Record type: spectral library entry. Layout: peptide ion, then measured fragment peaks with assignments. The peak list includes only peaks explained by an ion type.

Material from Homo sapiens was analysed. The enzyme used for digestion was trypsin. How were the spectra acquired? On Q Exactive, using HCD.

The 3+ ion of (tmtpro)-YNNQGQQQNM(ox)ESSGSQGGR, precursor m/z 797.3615
101.071 438 immonium Q
136.076 226 immonium Y
158.093 199 y1-NH3
175.119 240 y1
186.087 281 int. QG
243.109 100 int. NQ
257.125 185 int. QQ
262.085 110 int. NM(ox)
289.161 465 y3
305.214 252 tag ion
400.194 107 y4-NH3
417.221 253 y4
440.282 212 a1
468.278 876 b1
504.254 157 y5
544.249 125 y6-NH3
554.324 139 a2
561.274 470 y6
582.320 814 b2
648.306 643 y7
668.368 123 a3
679.336 124 b3-NH3
696.364 608 b3
735.338 999 y8
824.423 392 b4
846.375 121 y9-H2O
864.376 508 y9
881.443 361 b5
947.418 404 y10-CH4SO
981.504 102 a6
992.477 114 b6-NH3
1009.503 331 b6
1061.462 560 y11-CH4SO
1125.462 136 y11
1137.561 113 b7
1189.514 301 y12-CH4SO
1317.571 104 y13-CH4SO
Probability correct: 99%

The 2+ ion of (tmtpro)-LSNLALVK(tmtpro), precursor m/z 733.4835
202.082 55 int. SN
228.134 50 int. NL
299.171 52 int. NLA
305.214 596 tag ion
315.165 100 int. SNL
386.203 121 int. SNLA
390.303 331 a1
418.298 733 b1
451.320 929 y1
477.335 51 a2
505.330 229 b2
550.388 496 y2
591.379 102 a3
601.362 75 b3-H2O
619.373 642 b3
663.472 396 y3
724.970 59 p-NH3++
775.498 55 a5
786.468 54 b5-NH3
803.494 999 b5
847.594 78 y5
888.588 84 a6
899.551 50 b6-NH3
916.579 562 b6
961.635 56 y6
1015.647 298 b7
1048.667 101 y7
Probability correct: 99%

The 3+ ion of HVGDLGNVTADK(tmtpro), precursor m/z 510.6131
110.072 868 immonium H
145.097 361 int. TA-CO
155.081 39 int. TA-H2O
159.076 42 int. AD-CO
172.072 141 int. GN
173.092 115 int. TA
183.113 66 int. VT-H2O
187.071 32 int. AD
201.123 67 int. VT
209.140 736 a2
237.134 625 b2
272.124 87 int. VGD
276.145 60 b3-H2O
285.155 38 int. LGN
290.147 44 b6++
294.156 46 b3
305.214 213 tag ion
391.172 73 b4-H2O
409.183 540 b4
451.320 779 y1
494.272 127 a5
522.267 314 b5
548.335 43 y2-H2O
551.293 86 a6
561.277 59 b6-H2O
566.346 844 y2
579.288 432 b6
637.384 525 y3
665.336 186 a7
675.321 73 b7-H2O
676.305 102 b7-NH3
693.331 999 b7
738.431 248 y4
764.404 101 a8
792.399 103 b8
875.438 46 b9-H2O
Probability correct: 99%

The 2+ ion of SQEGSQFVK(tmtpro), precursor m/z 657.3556
101.071 149 immonium Q
102.055 43 immonium E
120.081 55 immonium F
169.061 64 int. EG-H2O
187.071 52 int. EG
188.103 44 a2
198.087 129 b2-H2O
199.071 164 b2-NH3
216.098 728 b2
240.098 57 int. QE-H2O
255.109 120 int. GSQ-H2O
256.093 66 int. EGS-H2O
258.108 62 int. QE
273.119 111 int. GSQ
274.104 30 int. EGS
305.214 107 tag ion
327.129 42 b3-H2O
328.113 60 b3-NH3
345.140 97 b3
363.165 26 int. SQF
384.151 107 b4-H2O
385.134 53 b4-NH3
402.160 49 b4
420.188 29 int. GSQF
451.320 999 y1
471.183 39 b5-H2O
550.388 620 y2
697.456 405 y3
807.504 30 y4-H2O
808.488 79 y4-NH3
825.514 58 y4
912.548 40 y5
969.569 62 y6
Probability correct: 99%